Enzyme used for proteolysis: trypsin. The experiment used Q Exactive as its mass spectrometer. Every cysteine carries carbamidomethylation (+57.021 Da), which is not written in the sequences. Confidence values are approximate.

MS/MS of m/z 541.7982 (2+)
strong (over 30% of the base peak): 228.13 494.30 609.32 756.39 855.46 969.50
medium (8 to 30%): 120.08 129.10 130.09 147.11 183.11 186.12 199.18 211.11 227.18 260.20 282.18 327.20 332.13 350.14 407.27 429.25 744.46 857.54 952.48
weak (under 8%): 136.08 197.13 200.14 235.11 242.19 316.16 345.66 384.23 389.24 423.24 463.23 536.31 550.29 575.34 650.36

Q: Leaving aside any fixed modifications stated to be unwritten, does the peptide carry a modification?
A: No modifications to list.

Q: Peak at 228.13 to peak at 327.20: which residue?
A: It works out to 99.07, which fits valine (V) (residue mass 99.07).

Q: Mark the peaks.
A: 120.08 (imm F), 129.10 (y1-H2O), 130.09 (y1-NH3), 147.11 (y1), 200.14 (a2), 211.11 (b2-NH3), 228.13 (b2), 235.11 (int. SF), 242.19 (y2-H2O), 260.20 (y2), 327.20 (b3), 332.13 (int. FDS-H2O), 350.14 (int. FDS), 407.27 (y3), 494.30 (y4), 609.32 (y5), 756.39 (y6), 855.46 (y7), 952.48 (y8-NH3), 969.50 (y8)

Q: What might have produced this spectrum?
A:
  INVFDSFLK	0.99

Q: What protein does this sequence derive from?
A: VFT protein (PF3D7_0606800, C6KSR6), residues 283 to 291.

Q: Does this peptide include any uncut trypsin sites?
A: Missed sites: 0.

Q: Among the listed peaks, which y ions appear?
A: y1, y2, y3, y4, y5, y6, y7 and y8.